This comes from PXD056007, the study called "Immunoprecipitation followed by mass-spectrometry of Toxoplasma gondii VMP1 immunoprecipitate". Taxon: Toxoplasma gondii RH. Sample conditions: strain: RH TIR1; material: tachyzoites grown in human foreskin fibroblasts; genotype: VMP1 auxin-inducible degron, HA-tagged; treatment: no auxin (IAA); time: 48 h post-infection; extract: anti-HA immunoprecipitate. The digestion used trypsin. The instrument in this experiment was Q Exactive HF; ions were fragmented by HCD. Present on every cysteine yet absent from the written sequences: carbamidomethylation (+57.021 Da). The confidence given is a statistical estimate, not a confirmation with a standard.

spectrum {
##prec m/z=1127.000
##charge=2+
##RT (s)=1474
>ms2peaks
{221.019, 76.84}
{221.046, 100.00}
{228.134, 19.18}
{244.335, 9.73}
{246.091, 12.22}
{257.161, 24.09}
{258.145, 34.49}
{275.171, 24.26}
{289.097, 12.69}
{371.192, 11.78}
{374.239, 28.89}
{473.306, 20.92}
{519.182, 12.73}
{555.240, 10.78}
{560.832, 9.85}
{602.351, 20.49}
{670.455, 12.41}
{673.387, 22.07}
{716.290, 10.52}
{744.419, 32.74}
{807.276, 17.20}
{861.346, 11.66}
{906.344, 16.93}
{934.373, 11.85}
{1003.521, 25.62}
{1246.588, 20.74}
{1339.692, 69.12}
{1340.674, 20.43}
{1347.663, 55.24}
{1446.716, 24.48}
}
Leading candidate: MGGASDCQVTNEMQAAEVVQK
Posterior probability: 99%
Explained intensity: 53% | Backbone bonds with an ion: 11 of 20 | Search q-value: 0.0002 | Source protein: Rhoptry kinase family protein ROP39 (BN1205_072800, V4Z9F7) | Species: Toxoplasma gondii | Neutral mass: 2251.985 Da
Labelled peaks:
275.171: y2
374.239: y3
473.306: y4
602.351: y5
673.387: y6
744.419: y7
1003.521: y9
1347.663: y12
1446.716: y13
246.091: b3
519.182: b6
807.276: b8
906.344: b9
257.161: y2-H2O
258.145: y2-NH3
228.134: internal QV
289.097: internal CQ
371.192: internal AAEV